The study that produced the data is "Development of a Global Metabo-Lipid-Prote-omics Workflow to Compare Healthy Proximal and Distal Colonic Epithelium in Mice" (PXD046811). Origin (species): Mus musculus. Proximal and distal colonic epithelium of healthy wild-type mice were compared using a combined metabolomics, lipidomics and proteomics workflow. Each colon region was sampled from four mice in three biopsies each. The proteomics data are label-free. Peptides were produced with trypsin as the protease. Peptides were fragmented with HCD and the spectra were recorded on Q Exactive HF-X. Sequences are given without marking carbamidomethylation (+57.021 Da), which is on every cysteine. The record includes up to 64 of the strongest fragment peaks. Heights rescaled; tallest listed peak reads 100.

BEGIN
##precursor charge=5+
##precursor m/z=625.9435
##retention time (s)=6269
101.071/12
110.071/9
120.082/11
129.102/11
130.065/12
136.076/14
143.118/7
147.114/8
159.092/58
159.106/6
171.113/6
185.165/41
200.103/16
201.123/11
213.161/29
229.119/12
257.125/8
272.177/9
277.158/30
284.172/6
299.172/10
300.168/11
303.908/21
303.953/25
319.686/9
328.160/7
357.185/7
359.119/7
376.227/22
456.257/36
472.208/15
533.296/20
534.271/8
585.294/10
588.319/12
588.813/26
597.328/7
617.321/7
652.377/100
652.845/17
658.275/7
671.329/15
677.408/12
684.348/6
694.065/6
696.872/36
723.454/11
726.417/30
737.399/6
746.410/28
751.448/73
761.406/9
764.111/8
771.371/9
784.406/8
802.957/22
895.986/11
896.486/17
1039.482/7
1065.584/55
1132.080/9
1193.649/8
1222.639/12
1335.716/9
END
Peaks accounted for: imm(Q) at 101.071 | imm(H) at 110.071 | y1-H2O at 129.102 | imm(Y) at 136.076 | GL-CO internal at 143.118 | y1 at 147.114 | imm(W) at 159.092 | GL internal at 171.113 | VI-CO internal at 185.165 | AQ internal at 200.103 | DI-CO internal at 201.123 | VI internal at 213.161 | DI internal at 229.119 | QQ internal at 257.125 | LW-CO internal at 272.177 | b5++ at 277.158 | y2 at 284.172 | VAQ internal at 299.172 | LW internal at 300.168 | AQQ internal at 328.160 | DADG internal at 359.119 | b7++ at 376.227 | b4 at 456.257 | y9++ at 533.296 | y4 at 534.271 | y10-H2O++ at 588.319 | y10-NH3++ at 588.813 | y10++ at 597.328 | b6 at 652.377 | y11-NH3++ at 652.845 | y5 at 671.329 | y12++ at 696.872 | a7 at 723.454 | y13-H2O++ at 737.399 | y13++ at 746.410 | b7 at 751.448 | b14++ at 761.406 | y6 at 784.406 | y14++ at 802.957 | y15++ at 895.986 | y15++ 13C at 896.486 | y9 at 1065.584 | y10 at 1193.649 | b12 at 1222.639 | b13 at 1335.716
Candidates, best first:
#1 ARDIPVVIDADGLWLVAQQPALIHSYHK, probability 99%
Modified residues: none
Molecular formula: C144H225N39O39
Theoretical neutral mass: 3124.6822 Da
Precursor mass error: -0.3 ppm
Bonds covered: 16 of 27
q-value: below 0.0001
Organism: Mus musculus
Residues whose order the peaks leave open: A1-I4, I8-G12, A17-Q18, P20-L22, S25-Y26